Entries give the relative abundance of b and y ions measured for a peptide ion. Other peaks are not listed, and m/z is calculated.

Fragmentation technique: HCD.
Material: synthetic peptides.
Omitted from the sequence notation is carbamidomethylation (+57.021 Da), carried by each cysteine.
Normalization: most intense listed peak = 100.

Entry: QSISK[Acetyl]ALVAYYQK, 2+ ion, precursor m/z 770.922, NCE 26
	147.11/10 "y1"
	216.10/14 "b2"
	275.17/14 "y2"
	329.18/18 "b3"
	416.21/3 "b4"
	438.23/20 "y3"
	601.30/24 "y4"
	606.83/10 "y10^2"
	657.36/3 "b6"
	672.34/56 "y5"
	771.40/100 "y6"
	884.49/47 "y7"
	955.52/73 "y8"
	1125.63/25 "y9"
	1212.66/58 "y10"
	1325.75/12 "y11"
	1412.78/5 "y12"

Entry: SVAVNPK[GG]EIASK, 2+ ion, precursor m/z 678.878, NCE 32
	147.11/11 "y1"
	187.11/63 "b2"
	234.14/11 "y2"
	258.14/95 "b3"
	305.18/13 "y3"
	357.21/12 "b4"
	418.27/10 "y4"
	443.75/36 "y7^2"
	470.25/2 "b8^2"
	471.26/4 "b5"
	500.77/16 "y8^2"
	547.31/15 "y5"
	550.31/3 "y9^2"
	585.83/4 "y10^2"
	789.45/8 "y6"
	886.50/100 "y7"
	1000.54/68 "y8"
	1099.61/17 "y9"
	1170.65/22 "y10"

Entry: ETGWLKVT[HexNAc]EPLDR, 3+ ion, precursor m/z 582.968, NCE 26
	175.12/31 "y1"
	231.10/11 "b2"
	250.65/27 "y4^2"
	288.12/7 "b3"
	290.15/8 "y2"
	403.23/6 "y3"
	474.20/9 "b4"
	500.28/100 "y4"
	587.28/11 "b5"
	629.33/32 "y5"
	637.35/8 "y9^2"
	758.90/44 "y11^2"
	814.45/24 "b7"

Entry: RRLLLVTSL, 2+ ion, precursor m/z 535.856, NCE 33
	132.10/47 "y1"
	219.13/100 "y2"
	270.19/8 "b4^2"
	313.21/8 "b2"
	320.18/30 "y3"
	326.73/41 "b5^2"
	376.27/68 "b6^2"
	426.29/15 "b3"
	426.79/55 "b7^2"
	457.81/12 "y8^2"
	470.31/64 "b8^2"
	652.46/12 "b5"
	751.53/32 "b6"

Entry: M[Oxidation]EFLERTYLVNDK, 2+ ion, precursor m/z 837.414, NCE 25
	147.11/41 "y1"
	262.14/34 "y2"
	277.09/15 "b2"
	376.18/100 "y3"
	424.15/21 "b3"
	475.25/43 "y4"
	588.34/21 "y5"
	699.37/28 "y11^2"
	764.36/37 "b12^2"
	923.43/15 "b7"
	1008.55/20 "y8"
	1086.49/29 "b8"
	1199.58/52 "b9"
	1250.67/17 "y10"
	1298.64/89 "b10"
	1412.69/23 "b11"
	1527.71/45 "b12"

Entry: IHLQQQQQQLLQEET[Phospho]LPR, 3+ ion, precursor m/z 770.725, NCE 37
	175.12/32 "y1"
	251.15/59 "b2"
	272.17/100 "y2"
	310.68/14 "b5^2"
	364.23/41 "b3"
	374.71/16 "b6^2"
	385.26/25 "y3"
	438.74/19 "b7^2"
	492.29/34 "b4"
	502.77/22 "b8^2"
	566.80/30 "b9^2"
	620.35/50 "b5"
	748.41/50 "b6"
	876.47/48 "b7"
	1004.53/29 "b8"
	1065.50/23 "y8"
	1132.59/31 "b9"
	1245.67/15 "b10"

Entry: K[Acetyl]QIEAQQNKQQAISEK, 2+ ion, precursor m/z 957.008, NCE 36
	147.11/17 "y1"
	276.16/8 "y2"
	299.17/100 "b2"
	363.19/46 "y3"
	412.26/28 "b3"
	476.27/12 "y4"
	523.29/2 "y9^2"
	541.30/10 "b4"
	547.31/12 "y5"
	587.31/1 "y10^2"
	612.34/7 "b5"
	675.37/10 "y6"
	686.86/2 "y12^2"
	740.39/4 "b6"
	803.43/8 "y7"
	868.45/2 "b7"
	931.52/8 "y8"
	1045.56/7 "y9"
	1173.62/5 "y10"
	1238.65/2 "b10"
	1301.68/2 "y11"
	1372.72/8 "y12"
	1501.76/6 "y13"
	1614.84/2 "y14"